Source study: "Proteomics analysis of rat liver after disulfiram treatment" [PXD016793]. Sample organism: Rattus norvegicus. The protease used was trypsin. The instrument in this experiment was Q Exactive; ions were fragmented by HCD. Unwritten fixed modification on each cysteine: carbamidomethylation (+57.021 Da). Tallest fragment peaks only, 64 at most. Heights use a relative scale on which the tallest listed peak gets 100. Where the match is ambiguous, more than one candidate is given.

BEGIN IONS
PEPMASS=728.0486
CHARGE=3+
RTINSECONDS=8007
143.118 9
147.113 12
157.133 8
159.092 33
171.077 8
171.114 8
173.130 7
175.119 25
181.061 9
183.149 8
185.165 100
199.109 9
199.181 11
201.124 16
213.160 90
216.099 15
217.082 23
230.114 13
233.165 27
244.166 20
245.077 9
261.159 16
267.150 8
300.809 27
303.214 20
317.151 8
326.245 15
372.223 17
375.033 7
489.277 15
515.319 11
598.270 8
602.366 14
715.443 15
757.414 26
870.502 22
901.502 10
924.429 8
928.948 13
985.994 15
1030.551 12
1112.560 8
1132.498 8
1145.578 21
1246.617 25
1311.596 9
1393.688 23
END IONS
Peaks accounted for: 147.113 y1, 303.214 y2, 489.277 y4, 602.366 y5, 715.443 y6, 901.502 y8, 1030.551 y9, 1145.578 y10, 1246.617 y11, 1393.688 y12, 928.948 y16^2+, 213.160 b2, 326.245 b3, 185.165 a2, 217.082 internal TD, 230.114 internal TQ, 233.165 internal LF-28, 245.077 internal DE, 261.159 internal LF
Putative IDs: {"VILFSTQFTDEADILADRK": 0.99}
Mods: none | Chemical formula: C98H156N24O32 | Calculated mass: 2181.1317 Da | Error: -3.6 ppm | Intensity explained: 56% | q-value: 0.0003 | From protein: ATP binding cassette subfamily A member 6 (Abca6, M0R890) | Organism: Rattus norvegicus | Precursor neutral mass: 2181.124 Da